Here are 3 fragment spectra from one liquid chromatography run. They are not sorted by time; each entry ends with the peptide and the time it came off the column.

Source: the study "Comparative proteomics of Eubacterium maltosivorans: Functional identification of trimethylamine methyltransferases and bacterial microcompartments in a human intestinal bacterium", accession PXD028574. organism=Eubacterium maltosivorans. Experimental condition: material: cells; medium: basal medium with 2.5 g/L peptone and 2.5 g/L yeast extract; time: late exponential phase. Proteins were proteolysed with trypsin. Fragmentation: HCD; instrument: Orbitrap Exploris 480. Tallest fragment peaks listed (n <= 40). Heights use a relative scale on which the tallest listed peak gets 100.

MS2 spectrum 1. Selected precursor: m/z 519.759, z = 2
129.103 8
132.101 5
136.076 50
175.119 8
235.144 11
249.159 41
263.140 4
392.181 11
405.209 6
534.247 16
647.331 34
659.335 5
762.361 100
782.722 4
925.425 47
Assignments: {"y1 +R": 175.119, "y3 +TE": 405.209, "y4 +E": 534.247, "y5 +L": 647.331, "y6 +D": 762.361, "y7 +Y": 925.425, "b3 +IYD": 392.181, "a2": 249.159, "imm. Y": 136.076}
Best hit: IYDLETER, firm, 99%
RT: 15.7 min

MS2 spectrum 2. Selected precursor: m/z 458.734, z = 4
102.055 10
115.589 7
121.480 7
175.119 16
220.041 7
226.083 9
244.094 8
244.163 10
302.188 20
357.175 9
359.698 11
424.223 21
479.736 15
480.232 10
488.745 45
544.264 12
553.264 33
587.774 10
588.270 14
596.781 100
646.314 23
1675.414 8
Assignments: {"y1 +R": 175.119, "y5^2": 302.188, "y6^2 +D": 359.698, "y7^2 +E": 424.223, "y8^2 +E": 488.745, "y9^2 +E": 553.264, "y10^2 +S": 596.781, "y11^2 +V": 646.314, "b2 +EN": 244.094, "b3 +I": 357.175, "y8-H2O^2": 479.736, "y8-NH3^2": 480.232, "y9-H2O^2": 544.264, "y10-H2O^2": 587.774, "y10-NH3^2": 588.270, "b2-H2O": 226.083, "a1": 102.055}
Best hit: ENILAVSEEEDSRGKR, firm, 99%
RT: 14.8 min

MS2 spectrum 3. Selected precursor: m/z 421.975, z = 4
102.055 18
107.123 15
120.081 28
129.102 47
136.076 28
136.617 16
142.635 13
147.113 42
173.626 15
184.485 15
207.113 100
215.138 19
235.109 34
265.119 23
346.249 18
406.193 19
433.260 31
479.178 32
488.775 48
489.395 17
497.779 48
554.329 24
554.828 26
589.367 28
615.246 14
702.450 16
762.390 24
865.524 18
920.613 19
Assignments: {"y1 +K": 147.113, "y3 +AK": 346.249, "y3^2": 173.626, "y5 +KD": 589.367, "y6 +L": 702.450, "y7 +Y": 865.524, "y7^2": 433.260, "y8^2 +E": 497.779, "y9^2 +L": 554.329, "b2 +SF": 235.109, "b4 +ED": 479.178, "y1-H2O": 129.102, "y8-H2O^2": 488.775, "a2": 207.113, "imm. E": 102.055, "imm. F": 120.081, "imm. Y": 136.076, "y9^2 iso1": 554.828}
Best hit: SFEDVLEYLKDAKK, firm, 99%
RT: 37.6 min